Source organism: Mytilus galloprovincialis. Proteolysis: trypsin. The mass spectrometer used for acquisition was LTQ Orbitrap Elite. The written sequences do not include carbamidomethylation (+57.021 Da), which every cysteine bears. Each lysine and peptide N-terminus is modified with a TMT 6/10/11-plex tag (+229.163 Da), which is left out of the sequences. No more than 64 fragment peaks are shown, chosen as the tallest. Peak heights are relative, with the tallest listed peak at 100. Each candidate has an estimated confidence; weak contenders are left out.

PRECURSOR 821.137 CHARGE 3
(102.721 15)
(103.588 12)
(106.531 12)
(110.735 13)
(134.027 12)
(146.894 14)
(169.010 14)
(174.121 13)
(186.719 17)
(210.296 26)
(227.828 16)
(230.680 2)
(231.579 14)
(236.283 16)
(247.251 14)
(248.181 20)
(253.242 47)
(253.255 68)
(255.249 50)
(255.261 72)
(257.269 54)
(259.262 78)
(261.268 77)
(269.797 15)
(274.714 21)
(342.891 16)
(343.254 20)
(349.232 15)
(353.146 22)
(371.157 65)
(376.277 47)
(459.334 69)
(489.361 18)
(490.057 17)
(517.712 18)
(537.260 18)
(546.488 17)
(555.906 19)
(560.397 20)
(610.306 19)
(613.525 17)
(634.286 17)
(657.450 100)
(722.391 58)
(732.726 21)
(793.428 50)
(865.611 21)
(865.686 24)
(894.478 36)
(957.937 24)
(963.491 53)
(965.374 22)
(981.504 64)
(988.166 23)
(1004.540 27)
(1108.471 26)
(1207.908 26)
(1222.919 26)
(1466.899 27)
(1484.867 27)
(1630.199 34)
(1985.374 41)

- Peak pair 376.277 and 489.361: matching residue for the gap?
  With a residue mass of 113.084, leucine or isoleucine (L/I) matches the gap of 113.084.

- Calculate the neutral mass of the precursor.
  2460.389 Da, found by subtracting 1.00728 from the m/z and multiplying the difference by 3.

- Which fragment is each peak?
  343.254 = b1 | 371.157 = PGTD internal | 376.277 = y1 | 489.361 = y2 | 560.397 = y3 | 657.450 = y4 | 722.391 = b4 | 793.428 = b5 | 894.478 = b6 | 963.491 = b7-H2O | 981.504 = b7

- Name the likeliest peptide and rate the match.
  LYTDATSIQLPGTDVPALK
Probability: 99%
Runners-up: none

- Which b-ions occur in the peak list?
  b1, b4, b5, b6 and b7.